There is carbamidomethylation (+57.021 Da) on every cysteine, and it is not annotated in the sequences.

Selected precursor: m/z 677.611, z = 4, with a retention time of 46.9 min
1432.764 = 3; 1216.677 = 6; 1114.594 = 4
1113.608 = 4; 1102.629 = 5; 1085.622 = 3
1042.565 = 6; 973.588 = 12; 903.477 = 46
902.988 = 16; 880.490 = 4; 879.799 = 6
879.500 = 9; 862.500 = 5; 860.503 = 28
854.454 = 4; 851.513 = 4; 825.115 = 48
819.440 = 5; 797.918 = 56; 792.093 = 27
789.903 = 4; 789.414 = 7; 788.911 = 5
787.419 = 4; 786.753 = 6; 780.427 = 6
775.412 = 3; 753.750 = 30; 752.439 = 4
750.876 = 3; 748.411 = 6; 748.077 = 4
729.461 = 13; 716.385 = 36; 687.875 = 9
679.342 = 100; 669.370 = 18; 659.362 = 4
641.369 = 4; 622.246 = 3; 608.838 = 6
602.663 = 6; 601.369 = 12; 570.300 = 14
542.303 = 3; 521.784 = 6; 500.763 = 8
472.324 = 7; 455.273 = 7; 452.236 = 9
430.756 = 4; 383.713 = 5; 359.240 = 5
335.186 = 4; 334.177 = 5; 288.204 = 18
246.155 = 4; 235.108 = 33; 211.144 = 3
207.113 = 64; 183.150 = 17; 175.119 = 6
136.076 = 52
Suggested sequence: AYVDARVQPIYGGTNEIMKELIAR [almost certain]
Modifications: none; Formula: C120H195N33O36S; Explained intensity: 69%; From protein: Long-chain specific acyl-CoA dehydrogenase, mitochondrial (ACADL, P28330); Protein positions: 401-424; Species: Homo sapiens; Residues whose order the peaks leave open: A1-Y2, A5-V7
Peak assignments: 207.113 a2, 797.918 y14 2+, 136.076 imm. Y, 825.115 y22 3+, 903.477 b8, 716.385 y13 2+, 235.108 b2, 753.750 y20 3+, 860.503 y7, 792.093 y21 3+, 183.150 int PI-CO, 902.988 y16 2+, 729.461 y6, 973.588 y8, 601.369 y5, 687.875 y12 2+, 452.236 b8 2+, 500.763 b9 2+, 472.324 y4, 789.414 y14-H2O 2+ 13C, 455.273 int ARVQ, 175.119 y1, 1216.677 y10, 608.838 y10 2+, 1102.629 y9, 788.911 y14-H2O 2+, 359.240 y3, 334.177 b3, 1113.608 b10, 854.454 y15 2+, 246.155 y2, 430.756 y7 2+, 659.362 y11 2+, 775.412 b7, 211.144 int PI

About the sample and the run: The biological source of the sample is Homo sapiens. Protein cleavage by trypsin. Fragmentation | HCD.